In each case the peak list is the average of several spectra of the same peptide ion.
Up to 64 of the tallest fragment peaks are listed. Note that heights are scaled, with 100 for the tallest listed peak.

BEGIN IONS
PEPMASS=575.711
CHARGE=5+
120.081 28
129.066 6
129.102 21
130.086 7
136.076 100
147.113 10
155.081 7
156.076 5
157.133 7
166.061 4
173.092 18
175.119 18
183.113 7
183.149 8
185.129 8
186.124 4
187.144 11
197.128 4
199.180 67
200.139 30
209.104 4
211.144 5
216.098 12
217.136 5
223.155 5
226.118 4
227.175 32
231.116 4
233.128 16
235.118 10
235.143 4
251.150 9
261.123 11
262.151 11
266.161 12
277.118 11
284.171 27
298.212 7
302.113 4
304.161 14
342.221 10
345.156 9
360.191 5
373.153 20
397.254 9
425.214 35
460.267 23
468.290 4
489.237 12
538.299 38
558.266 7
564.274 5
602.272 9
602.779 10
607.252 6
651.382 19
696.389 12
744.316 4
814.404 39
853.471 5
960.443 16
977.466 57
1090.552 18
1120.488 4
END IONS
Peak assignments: 147.11: y(1), 284.17: y(2), 397.25: y(3), 814.40: y(7), 977.47: y(8), 489.24: y(8)++, 1090.55: y(9), 227.18: b(2), 298.21: b(3), 129.10: y(1)-H2O, 130.09: y(1)-NH3, 266.16: y(2)-H2O, 960.44: y(8)-NH3, 199.18: a(2), 129.07: AG internal, 155.08: TA-H2O internal, 157.13: LA-CO internal, 173.09: TA internal, 183.15: PL-CO internal, 185.13: LA internal, 211.14: PL internal, 216.10: NT internal, 223.16: LH-CO internal, 251.15: LH internal, 136.08: imm. Y
Proposed peptide: LLAEAGYTADKPLTINLLYNTSDLHK
Assignment confidence: fairly high, 90%
PTMs: none
Monoisotopic mass: 2873.5175 Da
Matched intensity: 54%
Protein: Periplasmic oligopeptide-binding protein OppA (oppA, P23843)
Location: 373-398
Organism: Escherichia coli

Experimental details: Sample from Escherichia coli. Note that fragmentation was by HCD.